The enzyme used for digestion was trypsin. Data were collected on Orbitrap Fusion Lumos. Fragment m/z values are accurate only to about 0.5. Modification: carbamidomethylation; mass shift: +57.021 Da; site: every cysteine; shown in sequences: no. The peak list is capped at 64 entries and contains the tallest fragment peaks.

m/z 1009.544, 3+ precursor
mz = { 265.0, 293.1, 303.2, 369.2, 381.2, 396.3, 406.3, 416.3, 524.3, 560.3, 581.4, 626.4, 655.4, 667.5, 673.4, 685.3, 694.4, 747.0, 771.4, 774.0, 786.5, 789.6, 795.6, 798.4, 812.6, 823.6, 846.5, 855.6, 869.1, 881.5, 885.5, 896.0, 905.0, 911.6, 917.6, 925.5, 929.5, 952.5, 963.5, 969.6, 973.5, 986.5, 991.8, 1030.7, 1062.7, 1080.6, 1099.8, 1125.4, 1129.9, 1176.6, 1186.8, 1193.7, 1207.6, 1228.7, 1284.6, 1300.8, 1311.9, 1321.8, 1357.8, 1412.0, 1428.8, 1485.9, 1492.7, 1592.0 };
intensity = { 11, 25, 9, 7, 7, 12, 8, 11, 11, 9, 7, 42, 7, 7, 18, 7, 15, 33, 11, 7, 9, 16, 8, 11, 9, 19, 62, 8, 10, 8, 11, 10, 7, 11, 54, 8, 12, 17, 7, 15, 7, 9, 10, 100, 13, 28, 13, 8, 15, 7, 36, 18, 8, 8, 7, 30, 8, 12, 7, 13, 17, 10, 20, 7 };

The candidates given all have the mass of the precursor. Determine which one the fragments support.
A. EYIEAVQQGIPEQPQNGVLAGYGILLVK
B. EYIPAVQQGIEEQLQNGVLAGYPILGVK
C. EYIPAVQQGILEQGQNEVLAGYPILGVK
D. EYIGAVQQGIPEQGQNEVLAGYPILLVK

B. Looking at matched b and y ions, we get 7 for A, 22 for B, 15 for C and 4 for D.

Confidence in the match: 0.99
Identified fragments:
303.2  y3
416.3  y4
626.4  y6
789.6  y7
846.5  y8
917.6  y9
1030.7  y10
1129.9  y11
1186.8  y12
1300.8  y13
1428.8  y14
293.1  b2
406.3  b3
673.4  b6
929.5  b8
986.5  b9
1228.7  b11
1357.8  b12
1485.9  b13
655.4  b6-H2O
911.6  b8-H2O